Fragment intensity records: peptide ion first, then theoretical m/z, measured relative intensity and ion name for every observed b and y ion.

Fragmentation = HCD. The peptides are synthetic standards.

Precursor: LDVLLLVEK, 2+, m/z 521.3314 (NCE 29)
147.113	7	y1
229.118	82	b2
276.155	15	y2
328.187	46	b3
375.224	23	y3
407.276	6	y7²⁺
441.271	16	b4
488.308	35	y4
554.355	12	b5
601.392	85	y5
667.439	4	b6
714.476	97	y6
813.544	100	y7
928.571	67	y8

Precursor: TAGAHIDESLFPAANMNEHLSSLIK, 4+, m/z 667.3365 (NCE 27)
147.113	4	y1
173.092	2	b2
260.197	2	y2
438.210	1	b5
441.701	2	b9²⁺
498.243	2	b10²⁺
508.933	49	y14³⁺
547.345	3	y5
551.294	3	b6
557.956	13	y15³⁺
571.777	1	b11²⁺
586.311	1	y10²⁺
643.332	5	y11²⁺
660.429	1	y6
666.321	1	b7
667.675	3	y18³⁺
678.851	12	y12²⁺
707.334	1	b20³⁺
714.369	11	y13²⁺
762.896	100	y14²⁺
795.363	3	b8
797.488	2	y7
813.078	4	y22³⁺
832.085	1	y23³⁺
836.430	11	y15²⁺
882.395	13	b9
892.972	2	y16²⁺
926.531	1	y8
995.479	25	b10
1040.573	2	y9
1142.548	12	b11
1171.614	2	y10
1285.657	1	y11

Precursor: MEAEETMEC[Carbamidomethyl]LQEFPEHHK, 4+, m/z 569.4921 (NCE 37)
147.113	21	y1
261.090	47	b2
284.172	38	y2
324.167	16	y5²⁺
332.127	28	b3
397.701	4	y6²⁺
421.231	33	y3
461.170	19	b4
550.273	15	y4
590.213	5	b5
647.326	100	y5
691.260	11	b6
727.330	5	y11²⁺
794.394	34	y6
923.437	27	y7
1051.496	11	y8
1164.580	12	y9

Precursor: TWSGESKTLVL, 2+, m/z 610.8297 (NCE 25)
132.102	15	y1
231.170	22	y2
288.134	96	b2
375.166	10	b3
432.188	1	b4
439.206	2	b8²⁺
495.748	12	b9²⁺
545.282	13	b10²⁺
560.306	5	y10²⁺
561.230	4	b5
573.397	3	y5
648.262	2	b6
660.429	10	y6
776.357	3	b7
789.472	3	y7
846.493	20	y8
877.405	7	b8
933.525	100	y9
990.489	34	b9
1089.557	13	b10

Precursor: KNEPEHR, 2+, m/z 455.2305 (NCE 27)
175.119	42	y1
269.640	1	y4²⁺
312.178	35	y2
372.188	13	b3
391.183	9	y6²⁺
441.220	3	y3
538.273	83	y4
598.283	11	b5
667.316	36	y5
735.342	9	b6
781.359	100	y6

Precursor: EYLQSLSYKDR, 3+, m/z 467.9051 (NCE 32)
175.119	35	y1
290.146	14	y2
291.156	6	y4²⁺
293.113	10	b2
334.672	41	y5²⁺
391.214	22	y6²⁺
418.241	31	y3
434.730	86	y7²⁺
498.759	39	y8²⁺
555.301	31	y9²⁺
581.304	39	y4
636.833	2	y10²⁺
668.336	100	y5
781.420	27	y6
868.452	59	y7
996.511	6	y8

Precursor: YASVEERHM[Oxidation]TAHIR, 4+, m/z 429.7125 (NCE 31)
175.119	19	y1
213.135	2	y3²⁺
235.108	14	b2
288.203	6	y2
372.695	2	y6²⁺
389.533	6	y9³⁺
425.262	15	y3
432.547	5	y10³⁺
465.570	12	y11³⁺
494.581	18	y12³⁺
496.299	18	y4
518.260	10	y13³⁺
519.275	8	y8²⁺
583.796	29	y9²⁺
597.347	16	y5
648.317	100	y10²⁺
697.852	26	y11²⁺
741.368	13	y12²⁺
744.382	2	y6
881.441	3	y7

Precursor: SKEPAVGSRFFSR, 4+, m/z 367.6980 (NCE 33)
173.092	3	b3²⁺
175.119	18	y1
216.134	16	b2
221.618	3	b4²⁺
257.137	1	b5²⁺
262.151	5	y2
267.145	1	y6³⁺
345.177	23	b3
356.698	2	y5²⁺
400.214	6	y6²⁺
409.219	9	y3
428.725	100	y7²⁺
442.230	11	b4
478.259	47	y8²⁺
513.267	16	b5
513.778	6	y9²⁺
556.288	16	y4
799.421	3	y6

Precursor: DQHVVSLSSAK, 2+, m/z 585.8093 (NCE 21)
147.113	2	y1
218.150	2	y2
244.093	12	b2
305.182	4	y3
381.152	28	b3
392.214	4	y4
464.267	100	y9²⁺
480.220	33	b4
505.298	3	y5
528.296	46	y10²⁺
579.289	15	b5
592.330	16	y6
691.398	46	y7
779.405	2	b7
790.467	34	y8
866.437	3	b8
927.526	23	y9
1024.506	2	b10

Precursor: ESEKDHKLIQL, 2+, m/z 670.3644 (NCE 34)
132.102	28	y1
217.082	29	b2
260.160	100	y2
346.124	7	b3
373.245	21	y3
427.704	28	b7²⁺
474.219	38	b4
484.246	45	b8²⁺
497.806	14	y8²⁺
540.788	41	b9²⁺
562.327	10	y9²⁺
589.246	28	b5
604.817	69	b10²⁺
605.843	19	y10²⁺
614.424	24	y5
726.305	40	b6
751.482	22	y6
854.400	43	b7
866.509	22	y7
967.484	55	b8
994.604	12	y8
1080.568	60	b9
1123.647	9	y9

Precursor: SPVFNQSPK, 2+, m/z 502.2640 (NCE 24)
185.092	38	b2
244.166	12	y2
284.160	31	b3
331.198	9	y3
410.222	16	y7²⁺
431.229	9	b4
458.748	100	y8²⁺
459.256	44	y4
573.299	38	y5
673.330	3	b6
720.367	91	y6
819.436	50	y7